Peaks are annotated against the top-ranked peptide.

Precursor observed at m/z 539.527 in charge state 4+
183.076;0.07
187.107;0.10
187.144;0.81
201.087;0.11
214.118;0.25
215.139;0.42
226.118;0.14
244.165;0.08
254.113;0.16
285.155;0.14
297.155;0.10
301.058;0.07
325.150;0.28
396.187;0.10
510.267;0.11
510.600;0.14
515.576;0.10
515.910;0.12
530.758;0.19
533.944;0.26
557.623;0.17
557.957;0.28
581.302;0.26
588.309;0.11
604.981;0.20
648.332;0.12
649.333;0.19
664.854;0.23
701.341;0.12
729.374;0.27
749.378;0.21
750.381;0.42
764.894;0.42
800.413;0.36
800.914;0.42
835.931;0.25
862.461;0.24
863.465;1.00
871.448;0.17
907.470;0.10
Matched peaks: [(183.076, "b2-H2O"), (201.087, "b2"), (214.118, "AAA internal"), (254.113, "b3-H2O"), (285.155, "AAAA internal"), (325.150, "b4-H2O"), (396.187, "b5-H2O"), (510.267, "y14³⁺"), (510.600, "y14³⁺+i"), (533.944, "y15³⁺"), (557.623, "y16³⁺"), (557.957, "y16³⁺+i"), (581.302, "y17³⁺"), (588.309, "y6"), (604.981, "y18³⁺"), (664.854, "y12²⁺"), (729.374, "y13²⁺"), (764.894, "y14²⁺"), (800.413, "y15²⁺"), (800.914, "y15²⁺+i"), (835.931, "y16²⁺"), (871.448, "y17²⁺")]
Best candidate: EAAAAAAAAEQQAREKAEAAAR
Chance of being right: 90%
Modifications: none | Elemental formula: C87H147N31O33 | Bond coverage: 9 of 21 | Species: Chaetomium thermophilum | Precursor neutral mass: 2154.079 Da | Stretches of unproven order: E1-A2, Q11-K16, A17-R22

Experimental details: The analysed material came from Thermochaetoides thermophila. The sample: material: purified mitochondrial complex I. Protease: trypsin. MS/MS on Orbitrap Fusion Lumos, fragmentation by HCD.